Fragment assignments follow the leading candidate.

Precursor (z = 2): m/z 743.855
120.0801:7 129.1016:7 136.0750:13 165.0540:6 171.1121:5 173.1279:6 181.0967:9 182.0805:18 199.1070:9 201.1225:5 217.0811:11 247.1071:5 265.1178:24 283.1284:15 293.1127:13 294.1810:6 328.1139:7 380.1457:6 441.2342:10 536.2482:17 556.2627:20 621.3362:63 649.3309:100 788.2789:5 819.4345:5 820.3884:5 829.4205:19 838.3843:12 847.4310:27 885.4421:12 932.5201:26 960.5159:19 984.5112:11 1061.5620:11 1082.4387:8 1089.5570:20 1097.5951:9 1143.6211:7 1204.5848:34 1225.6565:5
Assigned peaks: immonium Y (136.0750), internal PT-CO (171.1121), internal PT-H2O (181.0967), y1 (182.0805), internal PT (199.1070), internal DT (217.0811), y2-H2O (265.1178), y2 (283.1284), y3-H2O (380.1457), internal PTIE (441.2342), b4 (536.2482), internal PTIED (556.2627), a5 (621.3362), b5 (649.3309), a7 (819.4345), b7-H2O (829.4205), y7 (838.3843), b7 (847.4310), a8 (932.5201), b8 (960.5159), a9 (1061.5620), b9 (1089.5570), b10 (1204.5848)
Peptide: RDTYIPTIEDTY
Est. probability: 0.99
Chemical formula: C66H99N15O24
Monoisotopic mass: 1485.6987 Da
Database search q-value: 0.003
Protein: GTP-binding protein Di-Ras1 (DIRAS1, O95057)
Residues: 33-44
Precursor neutral mass: 1485.695 Da

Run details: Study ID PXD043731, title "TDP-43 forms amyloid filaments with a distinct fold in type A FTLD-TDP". The sample is from Homo sapiens. Protein digestion was performed with chymotrypsin. Fragmentation by HCD; spectra measured on Orbitrap Eclipse.